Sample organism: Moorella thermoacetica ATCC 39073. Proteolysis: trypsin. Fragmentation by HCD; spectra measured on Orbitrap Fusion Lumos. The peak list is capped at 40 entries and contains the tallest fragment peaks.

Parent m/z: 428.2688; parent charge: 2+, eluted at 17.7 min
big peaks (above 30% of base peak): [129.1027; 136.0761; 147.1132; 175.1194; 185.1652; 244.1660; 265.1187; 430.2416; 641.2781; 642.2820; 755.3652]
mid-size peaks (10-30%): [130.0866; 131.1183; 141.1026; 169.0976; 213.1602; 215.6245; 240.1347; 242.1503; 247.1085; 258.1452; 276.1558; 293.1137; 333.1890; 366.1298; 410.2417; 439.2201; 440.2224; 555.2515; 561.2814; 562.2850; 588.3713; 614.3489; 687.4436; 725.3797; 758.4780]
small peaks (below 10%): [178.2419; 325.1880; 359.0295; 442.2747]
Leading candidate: PAVAATVVK
Estimated confidence: 0.90
Other contenders: none in contention
PTMs: none
Molecular formula: C39H70N10O11
Precursor mass error: +0.6 ppm
Share of listed intensity explained: 17%
Cleavages seen: 5 of 8
Order not shown by the fragments: T6-V8
Annotation:
147.1132 y1
129.1027 y1-H2O
141.1026 a2
169.0976 b2
130.0866 y1-NH3
758.4780 y8
410.2417 b5
687.4436 y7
588.3713 y6